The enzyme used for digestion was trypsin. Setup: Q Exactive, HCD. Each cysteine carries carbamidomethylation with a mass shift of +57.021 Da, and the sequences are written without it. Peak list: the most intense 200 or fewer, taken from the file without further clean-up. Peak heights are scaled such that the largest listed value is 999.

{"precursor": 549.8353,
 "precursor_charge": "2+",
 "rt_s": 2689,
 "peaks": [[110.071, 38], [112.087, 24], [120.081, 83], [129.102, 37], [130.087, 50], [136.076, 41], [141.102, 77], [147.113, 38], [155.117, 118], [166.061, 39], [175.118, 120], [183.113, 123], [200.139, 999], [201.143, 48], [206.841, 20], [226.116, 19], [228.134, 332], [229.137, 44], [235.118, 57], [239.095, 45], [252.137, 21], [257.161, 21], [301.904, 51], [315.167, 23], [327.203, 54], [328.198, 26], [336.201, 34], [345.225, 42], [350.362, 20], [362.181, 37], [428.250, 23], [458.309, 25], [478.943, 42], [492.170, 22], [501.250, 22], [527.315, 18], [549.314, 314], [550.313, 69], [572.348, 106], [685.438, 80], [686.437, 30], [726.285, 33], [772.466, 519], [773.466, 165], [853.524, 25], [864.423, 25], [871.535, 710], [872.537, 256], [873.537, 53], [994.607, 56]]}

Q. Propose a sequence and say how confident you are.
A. NIVSLNLAVR, 0.99

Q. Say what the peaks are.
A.
ion	m/z
Imm-R-NH3	112.09
y1	175.12
a2	200.14
a2 isotope	201.14
b2	228.13
b2 isotope	229.14
y2-NH3	257.16
int SLN	315.17
b3	327.20
y3-NH3	328.20
y3	345.23
int SLNL	428.25
y4	458.31
b5	527.32
y5	572.35
y6	685.44
y6 isotope	686.44
y7	772.47
y7 isotope	773.47
y8-H2O	853.52
y8	871.54
y8 isotope	872.54
y8 2nd isotope	873.54

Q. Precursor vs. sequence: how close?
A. Calc. m/z 549.8351, error +0.3 ppm.

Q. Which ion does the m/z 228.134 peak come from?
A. The annotation at m/z 228.134 is b2, which stands for the first 2 residues (NI), charge 1+.